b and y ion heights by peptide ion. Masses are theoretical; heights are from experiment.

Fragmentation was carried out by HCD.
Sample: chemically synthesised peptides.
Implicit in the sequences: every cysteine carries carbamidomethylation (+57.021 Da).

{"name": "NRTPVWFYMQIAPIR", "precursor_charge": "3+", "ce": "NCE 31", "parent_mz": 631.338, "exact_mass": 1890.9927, "peakList": [[175.1190, 20, "y1"], [193.1315, 5, "y3++"], [271.1513, 2, "b2"], [349.2214, 3, "y6++"], [372.1990, 5, "b3"], [377.7034, 11, "b6++"], [385.2558, 49, "y3"], [414.7416, 2, "y7++"], [451.2376, 29, "b7++"], [456.2929, 100, "y4"], [496.2733, 6, "y8++"], [532.7692, 19, "b8++"], [568.3202, 46, "b5"], [569.3770, 80, "y5"], [598.2895, 5, "b9++"], [697.4355, 81, "y6"], [718.8608, 4, "b11++"], [754.3995, 65, "b6"], [811.4316, 6, "y13++"], [828.4760, 55, "y7"], [901.4679, 76, "b7"], [991.5394, 36, "y8"], [1064.5312, 46, "b8"], [1138.6078, 8, "y9"], [1195.5717, 12, "b9"], [1323.6302, 10, "b10"]]}

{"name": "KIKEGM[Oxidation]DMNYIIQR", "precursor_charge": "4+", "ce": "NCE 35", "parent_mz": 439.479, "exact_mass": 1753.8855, "peakList": [[175.1190, 42, "y1"], [186.1200, 2, "b5+++"], [208.6344, 3, "y3++"], [242.1863, 4, "b2"], [303.1775, 21, "y2"], [370.2813, 1, "b3"], [409.7075, 8, "b7++"], [416.2616, 100, "y3"], [475.2277, 3, "b8++"], [529.3456, 14, "y4"], [532.2492, 17, "b9++"], [600.2810, 4, "y9++"], [613.7808, 4, "b10++"], [818.4077, 2, "b7"], [1063.4911, 4, "b9"]]}

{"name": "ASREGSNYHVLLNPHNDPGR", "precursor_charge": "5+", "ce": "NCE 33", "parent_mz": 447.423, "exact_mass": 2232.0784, "peakList": [[158.0924, 3, "b3++"], [159.0764, 4, "b2"], [165.1002, 2, "y3++"], [175.1190, 10, "y1"], [232.1404, 4, "y2"], [329.1932, 100, "y3"], [348.1646, 12, "y6++"], [396.6910, 19, "y7++"], [444.2201, 5, "y4"], [453.7125, 4, "y8++"], [456.9092, 6, "y12+++"], [501.2416, 2, "b5"], [501.7230, 8, "b9++"], [510.2545, 7, "y9++"], [511.2637, 5, "y13+++"], [551.2573, 5, "b10++"], [558.2631, 25, "y5"], [566.7965, 6, "y10++"], [597.2958, 3, "y16+++"], [607.7993, 5, "b11++"], [616.3307, 6, "y11++"], [664.3413, 2, "b12++"], [684.8602, 2, "y12++"], [695.3220, 7, "y6"], [702.3165, 3, "b7"], [792.3748, 16, "y7"], [865.3799, 5, "b8"], [906.4177, 5, "y8"], [1019.5017, 2, "y9"]]}

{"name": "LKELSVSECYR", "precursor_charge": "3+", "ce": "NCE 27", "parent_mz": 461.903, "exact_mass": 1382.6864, "peakList": [[169.5948, 1, "y2++"], [175.1190, 9, "y1"], [242.1863, 5, "b2"], [249.6101, 4, "y3++"], [286.1761, 3, "b5++"], [314.1314, 2, "y4++"], [335.7103, 2, "b6++"], [338.1823, 15, "y2"], [357.6474, 21, "y5++"], [371.2289, 5, "b3"], [379.2263, 4, "b7++"], [407.1816, 2, "y6++"], [443.7477, 1, "b8++"], [450.6976, 1, "y7++"], [484.3130, 4, "b4"], [498.2129, 68, "y3"], [523.7630, 1, "b9++"], [571.3450, 26, "b5"], [627.2555, 44, "y4"], [635.8085, 6, "y10++"], [670.4134, 12, "b6"], [714.2875, 100, "y5"], [757.4454, 2, "b7"], [813.3560, 4, "y6"], [886.4880, 1, "b8"], [900.3880, 1, "y7"], [1013.4720, 1, "y8"], [1142.5146, 1, "y9"]]}

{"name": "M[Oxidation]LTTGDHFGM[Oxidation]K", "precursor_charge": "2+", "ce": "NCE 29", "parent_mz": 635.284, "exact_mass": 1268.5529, "peakList": [[147.1128, 4, "y1"], [261.1267, 45, "b2"], [294.1482, 3, "y2"], [318.1521, 1, "y5++"], [351.1697, 11, "y3"], [362.1744, 15, "b3"], [404.1763, 1, "y7++"], [454.7002, 3, "y8++"], [463.2221, 1, "b4"], [488.7133, 1, "b9++"], [498.2381, 11, "y4"], [505.2240, 14, "y9++"], [520.2436, 1, "b5"], [561.7661, 4, "y10++"], [635.2970, 100, "y5"], [750.3239, 4, "y6"], [772.3294, 4, "b7"], [807.3454, 18, "y7"], [908.3931, 31, "y8"], [919.3978, 4, "b8"], [976.4193, 1, "b9"], [1009.4407, 51, "y9"], [1122.5248, 5, "y10"]]}

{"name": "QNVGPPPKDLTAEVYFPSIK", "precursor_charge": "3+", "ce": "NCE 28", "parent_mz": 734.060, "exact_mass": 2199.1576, "peakList": [[147.1128, 20, "y1"], [243.1088, 47, "b2"], [260.1969, 15, "y2"], [342.1772, 31, "b3"], [399.1987, 19, "b4"], [444.2816, 66, "y4"], [467.2431, 10, "b9++"], [574.3090, 7, "b11++"], [591.3501, 43, "y5"], [674.3488, 22, "b13++"], [754.4134, 100, "y6"], [804.4376, 11, "y14++"], [852.9640, 27, "y15++"], [853.4818, 66, "y7"], [901.4904, 77, "y16++"], [930.0011, 83, "y17++"], [979.5353, 43, "y18++"], [982.5244, 46, "y8"], [1053.5615, 45, "y9"], [1154.6093, 17, "y10"]]}

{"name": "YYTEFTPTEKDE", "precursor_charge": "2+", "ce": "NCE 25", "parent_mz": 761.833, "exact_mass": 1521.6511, "peakList": [[148.0604, 4, "y1"], [263.0874, 10, "y2"], [327.1339, 65, "b2"], [359.6663, 2, "y6++"], [391.1823, 21, "y3"], [428.1816, 24, "b3"], [483.7244, 1, "y8++"], [520.2249, 8, "y4"], [548.2457, 1, "y9++"], [557.2242, 10, "b4"], [598.7695, 9, "y10++"], [621.2726, 4, "y5"], [680.3011, 5, "y11++"], [688.3063, 5, "b11++"], [704.2926, 7, "b5"], [718.3254, 100, "y6"], [805.3403, 10, "b6"], [819.3730, 49, "y7"], [902.3931, 1, "b7"], [966.4415, 33, "y8"], [1003.4407, 1, "b8"], [1095.4840, 21, "y9"], [1132.4833, 1, "b9"], [1196.5317, 63, "y10"], [1260.5782, 1, "b10"], [1359.5951, 5, "y11"], [1375.6052, 2, "b11"]]}

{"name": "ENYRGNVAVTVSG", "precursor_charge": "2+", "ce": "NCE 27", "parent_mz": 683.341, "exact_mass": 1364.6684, "peakList": [[163.0713, 31, "y2"], [262.1397, 19, "y3"], [363.1874, 14, "y4"], [417.1987, 20, "b7++"], [452.7172, 60, "b8++"], [502.2514, 27, "b9++"], [552.7753, 56, "b10++"], [645.8255, 9, "b12++"], [833.3900, 31, "b7"], [904.4272, 61, "b8"], [1003.4955, 100, "b9"], [1104.5432, 49, "b10"], [1203.6117, 18, "b11"]]}

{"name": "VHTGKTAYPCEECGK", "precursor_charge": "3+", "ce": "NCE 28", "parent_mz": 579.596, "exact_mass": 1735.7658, "peakList": [[147.1128, 5, "y1"], [204.1343, 6, "y2"], [237.1346, 74, "b2"], [312.6768, 1, "b6++"], [338.1823, 9, "b3"], [348.1954, 3, "b7++"], [364.1649, 11, "y3"], [391.6440, 1, "y6++"], [395.2037, 1, "b4"], [429.7271, 20, "b8++"], [440.1704, 96, "y7++"], [478.2534, 3, "b9++"], [493.2075, 7, "y4"], [521.7021, 12, "y8++"], [523.2987, 3, "b5"], [622.2501, 11, "y5"], [622.7900, 1, "b11++"], [624.3464, 2, "b6"], [671.7919, 4, "y11++"], [687.3113, 2, "b12++"], [695.3835, 6, "b7"], [700.3027, 12, "y12++"], [750.8265, 81, "y13++"], [767.3267, 1, "b13++"], [782.2808, 17, "y6"], [795.8374, 2, "b14++"], [819.3560, 5, "y14++"], [858.4468, 17, "b8"], [879.3335, 100, "y7"], [1042.3969, 9, "y8"], [1113.4340, 5, "y9"], [1214.4817, 6, "y10"]]}

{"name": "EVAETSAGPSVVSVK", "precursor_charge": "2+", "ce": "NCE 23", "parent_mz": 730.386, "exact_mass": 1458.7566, "peakList": [[147.1128, 9, "y1"], [229.1183, 19, "b2"], [246.1812, 5, "y2"], [300.1554, 15, "b3"], [333.2133, 24, "y3"], [429.1980, 22, "b4"], [432.2816, 16, "y4"], [516.2902, 9, "y11++"], [530.2457, 16, "b5"], [531.3501, 2, "y5"], [580.8115, 5, "y12++"], [616.3301, 23, "y13++"], [617.2777, 10, "b6"], [618.3821, 1, "y6"], [665.8643, 2, "y14++"], [688.3148, 14, "b7"], [715.4349, 40, "y7"], [745.3363, 10, "b8"], [772.4564, 100, "y8"], [843.4935, 47, "y9"], [929.4211, 1, "b10"], [930.5255, 67, "y10"], [1028.4895, 3, "b11"], [1031.5731, 69, "y11"], [1127.5579, 7, "b12"], [1160.6157, 22, "y12"], [1214.5900, 2, "b13"], [1231.6528, 27, "y13"], [1313.6583, 3, "b14"]]}

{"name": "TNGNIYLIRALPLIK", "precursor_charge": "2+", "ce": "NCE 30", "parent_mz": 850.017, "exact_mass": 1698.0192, "peakList": [[147.1128, 61, "y1"], [216.0979, 10, "b2"], [260.1969, 44, "y2"], [387.1623, 29, "b4"], [470.3337, 100, "y4"], [500.2463, 25, "b5"], [558.8116, 12, "b10++"], [615.3537, 6, "b11++"], [663.8801, 10, "b12++"], [720.4221, 7, "b13++"], [742.4716, 12, "y13++"], [810.5560, 21, "y7"], [923.6401, 11, "y8"], [1036.7241, 26, "y9"], [1199.7875, 67, "y10"], [1229.7001, 87, "b11"], [1439.8369, 30, "b13"], [1552.9210, 21, "b14"]]}